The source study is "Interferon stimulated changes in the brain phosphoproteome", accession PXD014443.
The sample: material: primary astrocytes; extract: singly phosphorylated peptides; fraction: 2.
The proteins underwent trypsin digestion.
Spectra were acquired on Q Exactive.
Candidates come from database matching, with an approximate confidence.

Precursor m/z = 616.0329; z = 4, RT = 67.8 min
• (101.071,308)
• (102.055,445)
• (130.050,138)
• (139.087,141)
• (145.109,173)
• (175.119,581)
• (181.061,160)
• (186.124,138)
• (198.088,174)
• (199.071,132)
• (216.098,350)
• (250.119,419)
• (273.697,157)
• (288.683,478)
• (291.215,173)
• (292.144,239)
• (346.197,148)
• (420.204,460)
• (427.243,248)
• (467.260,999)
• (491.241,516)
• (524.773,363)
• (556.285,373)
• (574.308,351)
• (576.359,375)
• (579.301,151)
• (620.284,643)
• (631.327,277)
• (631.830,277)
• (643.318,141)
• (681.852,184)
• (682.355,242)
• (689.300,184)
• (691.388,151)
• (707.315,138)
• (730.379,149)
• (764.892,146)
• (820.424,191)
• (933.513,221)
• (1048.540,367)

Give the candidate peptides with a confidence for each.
{"[iTRAQ4plex]-M[Oxidation]QAESQS[Phospho]PTNVDLEDK[iTRAQ4plex]ER": "99%"}

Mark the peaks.
* 175.119 = y1
* 576.359 = y3
* 288.683 = y3++
* 691.388 = y4
* 346.197 = y4++
* 820.424 = y5
* 933.513 = y6
* 467.260 = y6++
* 1048.540 = y7
* 524.773 = y7++
* 574.308 = y8++
* 631.327 = y9++
* 681.852 = y10++
* 730.379 = y11++
* 292.144 = b1
* 420.204 = b2
* 491.241 = b3
* 620.284 = b4
* 707.315 = b5
* 764.892 = y12-H3PO4++
* 427.243 = b3-CH4SO
* 556.285 = b4-CH4SO
* 643.318 = b5-CH4SO
* 689.300 = b5-H2O
* 198.088 = SQ-H2O internal
* 216.098 = SQ internal
* 101.071 = immonium Q
* 102.055 = immonium E
* 145.109 = whole tag
* 631.830 = y9++ 13C
* 682.355 = y10++ 13C

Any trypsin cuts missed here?
1 found, after K16.